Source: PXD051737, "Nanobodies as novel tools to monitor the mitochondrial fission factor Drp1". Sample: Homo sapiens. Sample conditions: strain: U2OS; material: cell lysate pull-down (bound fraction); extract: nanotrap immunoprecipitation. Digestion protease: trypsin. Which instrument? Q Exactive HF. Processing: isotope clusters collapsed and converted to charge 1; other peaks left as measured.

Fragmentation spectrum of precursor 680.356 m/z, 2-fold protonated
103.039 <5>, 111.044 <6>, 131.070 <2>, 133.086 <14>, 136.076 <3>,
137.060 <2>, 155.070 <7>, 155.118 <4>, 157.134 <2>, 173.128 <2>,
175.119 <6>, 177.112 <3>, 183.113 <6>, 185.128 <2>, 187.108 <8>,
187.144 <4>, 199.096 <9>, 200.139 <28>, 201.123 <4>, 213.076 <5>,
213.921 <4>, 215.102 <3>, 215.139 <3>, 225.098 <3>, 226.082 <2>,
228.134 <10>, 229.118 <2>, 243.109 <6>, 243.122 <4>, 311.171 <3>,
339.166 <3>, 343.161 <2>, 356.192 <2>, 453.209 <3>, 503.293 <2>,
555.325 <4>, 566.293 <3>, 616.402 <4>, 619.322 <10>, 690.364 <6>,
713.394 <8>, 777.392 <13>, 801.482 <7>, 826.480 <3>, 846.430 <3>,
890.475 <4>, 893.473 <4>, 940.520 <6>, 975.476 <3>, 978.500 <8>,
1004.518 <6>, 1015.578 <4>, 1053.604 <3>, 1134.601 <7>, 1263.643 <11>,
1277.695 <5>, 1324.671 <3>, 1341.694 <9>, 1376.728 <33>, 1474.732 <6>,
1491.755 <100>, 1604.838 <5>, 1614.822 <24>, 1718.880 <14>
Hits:
1. QNINLSAPIM(ox)SR [90%]
Modified residues: oxidation on M10; Chemical formula: C56H98N18O19S; Calculated monoisotopic mass: 1358.6976 Da; Share of listed intensity explained: 19%; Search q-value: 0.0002; Protein: DNA replication licensing factor MCM6 (MCM6, Q14566); Location: 518-529; Organism: Homo sapiens
Peak assignments:
mz,ion
777.392,y7
619.322,y5
713.394,y7-CH4SO
940.520,y9-CH4SO
1004.518,y9
243.109,b2
175.119,y1
690.364,y6
555.325,y5-CH4SO
890.475,y8
225.098,b2-H2O
566.293,b5-NH3
453.209,b4-NH3
339.166,b3-NH3
826.480,y8-CH4SO
1053.604,y10-CH4SO
356.192,b3
226.082,b2-NH3